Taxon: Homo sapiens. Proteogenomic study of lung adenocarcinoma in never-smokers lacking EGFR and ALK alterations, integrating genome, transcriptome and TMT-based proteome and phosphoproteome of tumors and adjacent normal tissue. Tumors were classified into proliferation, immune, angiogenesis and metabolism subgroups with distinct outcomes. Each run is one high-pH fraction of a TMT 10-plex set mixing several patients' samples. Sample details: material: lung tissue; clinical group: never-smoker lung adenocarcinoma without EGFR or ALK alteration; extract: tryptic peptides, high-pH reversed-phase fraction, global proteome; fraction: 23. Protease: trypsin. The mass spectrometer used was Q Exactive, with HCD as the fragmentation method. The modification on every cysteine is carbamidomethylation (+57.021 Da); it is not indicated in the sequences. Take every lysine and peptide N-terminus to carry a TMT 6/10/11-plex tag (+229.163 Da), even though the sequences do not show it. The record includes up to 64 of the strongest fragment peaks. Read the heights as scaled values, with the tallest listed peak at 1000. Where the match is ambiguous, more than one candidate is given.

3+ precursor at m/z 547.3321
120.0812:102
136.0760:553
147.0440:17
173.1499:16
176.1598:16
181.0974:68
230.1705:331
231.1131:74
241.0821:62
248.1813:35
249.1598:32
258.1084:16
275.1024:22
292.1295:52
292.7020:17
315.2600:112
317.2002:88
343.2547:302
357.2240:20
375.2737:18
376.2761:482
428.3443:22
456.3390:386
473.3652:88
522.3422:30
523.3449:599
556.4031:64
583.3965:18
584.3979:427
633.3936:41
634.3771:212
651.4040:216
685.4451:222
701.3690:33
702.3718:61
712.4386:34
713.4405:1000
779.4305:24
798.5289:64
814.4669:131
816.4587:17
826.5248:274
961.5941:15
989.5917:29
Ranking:
#1 ILQELYQFK (confident)
Mods: only the fixed ones
Matched intensity: 88%
Protein match: UPF0489 protein C5orf22 (C5orf22, Q49AR2)
Annotation: 120.0812 Imm-F, 136.0760 Imm-Y, 230.1705 intact tag, 258.1084 int(QE), 292.1295 int(YQ), 315.2600 a1, 343.2547 b1, 376.2761 y1, 428.3443 a2, 456.3390 b2, 523.3449 y2, 556.4031 a3, 584.3979 b3, 633.3936 y3-H2O, 634.3771 y3-NH3, 651.4040 y3, 685.4451 a4, 713.4405 b4, 798.5289 a5, 814.4669 y4, 826.5248 b5, 961.5941 a6, 989.5917 b6